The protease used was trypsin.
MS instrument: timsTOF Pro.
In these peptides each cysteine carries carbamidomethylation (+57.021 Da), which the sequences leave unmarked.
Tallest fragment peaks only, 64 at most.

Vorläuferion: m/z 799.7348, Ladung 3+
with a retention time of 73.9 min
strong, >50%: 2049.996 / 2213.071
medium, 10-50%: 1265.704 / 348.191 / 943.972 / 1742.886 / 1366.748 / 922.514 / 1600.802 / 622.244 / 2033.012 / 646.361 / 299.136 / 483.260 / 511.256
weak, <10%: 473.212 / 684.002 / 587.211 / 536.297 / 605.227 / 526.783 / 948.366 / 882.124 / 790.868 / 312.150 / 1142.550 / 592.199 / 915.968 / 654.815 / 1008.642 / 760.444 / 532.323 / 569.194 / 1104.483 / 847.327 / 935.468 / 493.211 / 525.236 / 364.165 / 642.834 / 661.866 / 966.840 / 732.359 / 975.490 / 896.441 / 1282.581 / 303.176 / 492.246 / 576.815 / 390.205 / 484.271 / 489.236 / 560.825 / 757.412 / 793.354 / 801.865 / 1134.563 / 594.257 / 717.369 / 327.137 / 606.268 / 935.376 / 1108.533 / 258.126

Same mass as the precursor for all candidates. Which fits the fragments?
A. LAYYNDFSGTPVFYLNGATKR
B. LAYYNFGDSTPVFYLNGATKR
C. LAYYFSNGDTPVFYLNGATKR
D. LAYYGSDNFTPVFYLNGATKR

Choice D, LAYYGSDNFTPVFYLNGATKR. b and y ion matches: 11 for A, 11 for B, 11 for C and 13 for D.

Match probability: 99%
Fragment assignments: internal-YY 327.137, b3 348.191, a4 483.260, b4 511.256, y9-NH3(2+) 526.783, y5 532.323, y6 646.361, y18(3+) 684.002, y13(2+) 757.412, y8 922.514, y17-NH3(2+) 935.468, y17(2+) 943.972, y20(2+) 1142.550, y11 1265.704, y12 1366.748, y15 1742.886, y18 2049.996, y19 2213.071